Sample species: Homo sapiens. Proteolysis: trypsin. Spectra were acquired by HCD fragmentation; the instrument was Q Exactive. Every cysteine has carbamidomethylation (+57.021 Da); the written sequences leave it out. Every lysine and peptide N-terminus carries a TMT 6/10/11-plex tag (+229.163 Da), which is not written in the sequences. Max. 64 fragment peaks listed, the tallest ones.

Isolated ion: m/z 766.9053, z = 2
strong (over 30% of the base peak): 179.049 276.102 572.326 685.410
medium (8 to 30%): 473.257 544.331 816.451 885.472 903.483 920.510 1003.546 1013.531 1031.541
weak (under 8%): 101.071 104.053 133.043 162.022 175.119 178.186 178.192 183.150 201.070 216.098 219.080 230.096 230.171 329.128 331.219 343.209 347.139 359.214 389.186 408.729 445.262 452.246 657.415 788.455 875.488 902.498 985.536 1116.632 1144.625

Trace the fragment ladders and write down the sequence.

In neutral form, the 2+ precursor at m/z 766.9053 has a mass of 1531.796 Da.

The y ladder begins at 19.018 (water plus a proton) and is read from the C-terminus:
y1 179.049: +160.031 = C(+57.02)
y2 276.102: +97.053 = P
y3 389.186: +113.084 = L/I
Step from the last y ion to MH+: 1143.62 = unidentified residues

b ions read from the N-terminal end; the starting point is a proton (1.007):
b1 359.214: +358.207 = E with the terminal +229.16
b2 473.257: +114.043 = N
b3 572.326: +99.069 = V
b4 685.410: +113.084 = L/I
b5 816.451: +131.041 = M
b6 903.483: +87.032 = S
b7 1031.541: +128.058 = Q
b8 1144.625: +113.084 = L/I
(MH+ - H2O) less the final b ion: 370.17 = unidentified residues

This spectrum was matched to ENVIMSQILPC, which has a computed mass of 1531.794 Da. Note that the steps do not separate L from I.

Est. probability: 99%
Marked peaks: 101.07 -> Imm-Q; 104.05 -> Imm-M; 133.04 -> Imm-C(cam); 179.05 -> y1; 201.07 -> internal MS-H2O; 216.10 -> internal SQ; 219.08 -> internal MS; 230.17 -> tag ion; 276.10 -> y2; 329.13 -> internal MSQ-H2O; 331.22 -> a1; 347.14 -> internal MSQ; 359.21 -> b1; 389.19 -> y3; 445.26 -> a2; 473.26 -> b2; 544.33 -> a3; 572.33 -> b3; 657.42 -> a4; 685.41 -> b4; 788.46 -> a5; 816.45 -> b5; 875.49 -> a6; 885.47 -> b6-H2O; 903.48 -> b6; 1003.55 -> a7; 1013.53 -> b7-H2O; 1031.54 -> b7; 1116.63 -> a8; 1144.63 -> b8